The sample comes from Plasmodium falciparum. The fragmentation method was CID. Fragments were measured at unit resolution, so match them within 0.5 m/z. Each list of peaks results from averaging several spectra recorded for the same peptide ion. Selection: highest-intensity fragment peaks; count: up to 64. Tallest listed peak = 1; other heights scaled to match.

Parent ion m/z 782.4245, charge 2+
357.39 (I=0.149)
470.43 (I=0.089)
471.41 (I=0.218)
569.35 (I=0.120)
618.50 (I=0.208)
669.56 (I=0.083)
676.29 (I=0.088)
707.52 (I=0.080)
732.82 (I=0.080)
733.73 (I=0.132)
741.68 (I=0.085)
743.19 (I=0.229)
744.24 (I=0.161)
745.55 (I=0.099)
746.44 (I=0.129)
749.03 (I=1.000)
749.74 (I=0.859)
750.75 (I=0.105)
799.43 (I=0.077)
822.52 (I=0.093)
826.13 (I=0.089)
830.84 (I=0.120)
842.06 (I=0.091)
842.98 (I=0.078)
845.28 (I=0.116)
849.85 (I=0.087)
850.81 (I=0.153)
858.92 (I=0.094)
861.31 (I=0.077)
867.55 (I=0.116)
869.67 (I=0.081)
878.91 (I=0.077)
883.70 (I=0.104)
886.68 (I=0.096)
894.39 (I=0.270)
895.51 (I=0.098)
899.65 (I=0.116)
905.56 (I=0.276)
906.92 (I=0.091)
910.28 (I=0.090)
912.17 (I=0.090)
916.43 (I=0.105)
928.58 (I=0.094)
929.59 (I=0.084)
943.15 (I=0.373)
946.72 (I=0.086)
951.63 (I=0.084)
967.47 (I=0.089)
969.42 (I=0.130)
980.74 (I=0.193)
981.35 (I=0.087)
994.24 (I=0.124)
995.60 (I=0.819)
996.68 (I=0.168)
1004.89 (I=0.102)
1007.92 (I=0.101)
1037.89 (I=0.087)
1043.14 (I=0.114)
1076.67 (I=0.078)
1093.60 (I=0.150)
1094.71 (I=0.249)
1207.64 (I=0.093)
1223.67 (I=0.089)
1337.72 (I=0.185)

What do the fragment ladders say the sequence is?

For the precursor at m/z 782.4245 in charge state 2+, the neutral mass is 1562.834 Da.

Stepping through the y ions from the C-terminus, beginning from water plus a proton (19.018):
y? 357.39: +338.37 = an open gap
y? 471.41: +114.02 = N
y? 618.50: +147.09 = F
y? 894.39: +275.89 = possibly E + F, or E + M(+15.99), or L/I + Y (order not shown)
y? 995.60: +101.21 = T
y? 1094.71: +99.11 = V
y? 1223.67: +128.96 = E
y? 1337.72: +114.05 = N
Subtracting the last y ion from MH+: 226.12 = possibly E + P, or L/I + L/I (order not shown)

The b ions, taken from the N-terminus, build up from a proton (1.007):
b? 470.43: +469.42 = an open gap
b? 569.35: +98.92 = V
b? 799.43: +230.08 = possibly D + D, or E + T, or M + V (order not shown)
b? 946.72: +147.29 = F
b? 1093.60: +146.88 = F
b? 1207.64: +114.04 = N
End of the b ladder to MH+ - H2O: 338.19 = an open gap

Joining the ladders at b 799.43 and y 894.39: 128.97 = E

These steps get as far as <226.12>NEVTEFFN<338.37>, leaving the gaps open.

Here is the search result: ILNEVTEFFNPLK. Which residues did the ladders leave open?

226.12: IL, 226.168 by calculation
338.37: PLK, 338.232 by calculation
The peptide's calculated mass is 1562.834 Da.

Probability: 99%
Ion assignments: 357.39 [y3], 471.41 [y4], 618.50 [y5], 894.39 [y7], 995.60 [y8], 1094.71 [y9], 1223.67 [y10], 1337.72 [y11], 669.56 [y11 2+], 470.43 [b4], 569.35 [b5], 799.43 [b7], 946.72 [b8], 1093.60 [b9], 1207.64 [b10], 928.58 [b8-H2O], 895.51 [y7 isotope], 996.68 [y8 isotope]